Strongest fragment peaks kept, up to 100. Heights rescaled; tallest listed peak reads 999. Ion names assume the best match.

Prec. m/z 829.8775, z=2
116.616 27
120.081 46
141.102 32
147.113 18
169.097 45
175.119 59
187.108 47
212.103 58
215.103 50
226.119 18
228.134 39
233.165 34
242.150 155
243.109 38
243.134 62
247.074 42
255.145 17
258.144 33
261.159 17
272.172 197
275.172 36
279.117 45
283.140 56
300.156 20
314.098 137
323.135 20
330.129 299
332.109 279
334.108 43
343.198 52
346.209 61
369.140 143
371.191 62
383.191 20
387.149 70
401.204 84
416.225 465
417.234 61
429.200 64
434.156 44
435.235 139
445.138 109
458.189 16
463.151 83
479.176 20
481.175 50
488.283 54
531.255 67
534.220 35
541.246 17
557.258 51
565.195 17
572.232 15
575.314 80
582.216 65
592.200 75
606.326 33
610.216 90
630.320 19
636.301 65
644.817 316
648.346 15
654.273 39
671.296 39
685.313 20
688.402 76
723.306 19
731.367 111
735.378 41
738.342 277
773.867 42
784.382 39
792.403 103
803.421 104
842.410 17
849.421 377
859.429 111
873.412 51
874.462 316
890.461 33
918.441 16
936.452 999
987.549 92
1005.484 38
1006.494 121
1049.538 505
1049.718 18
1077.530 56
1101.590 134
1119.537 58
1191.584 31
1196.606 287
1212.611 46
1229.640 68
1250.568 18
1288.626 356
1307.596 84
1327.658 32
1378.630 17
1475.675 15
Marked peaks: y1 +R (175.119), y2 +P (272.172), y3 +Y (435.235), y5 +NV (648.346), y6 +S (735.378), y7 +G (792.403), y8 +G (849.421), y9 +S (936.452), y10 +I (1049.538), y11 +F (1196.606), y12 +M (1327.658), b3 +ESD (332.109), b4 +M (463.151), b5 +F (610.216), b6 +I (723.306), y2-NH3 (255.145), y9-H2O (918.441), b3-H2O (314.098), b4-H2O (445.138), internal ISG (258.144), internal SDM (334.108), internal SDMF (481.175), immonium F (120.081)
Peptide: ESDMFISGGSNVYPR
Probability: 99%
Elemental formula: C71H107N19O25S; Calculated monoisotopic mass: 1657.7406 Da; Explained intensity: 39%; Bonds covered: 11 of 14; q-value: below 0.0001; Organism: Paracoccus denitrificans; Precursor neutral mass: 1657.740 Da

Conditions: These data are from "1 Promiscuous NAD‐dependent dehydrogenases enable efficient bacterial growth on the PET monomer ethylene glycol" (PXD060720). The origin of the sample is Paracoccus denitrificans SD1. Sample details: material: cells. The enzyme used for digestion was trypsin. For these measurements the instrument was Orbitrap Exploris 480 and fragmentation was done by HCD.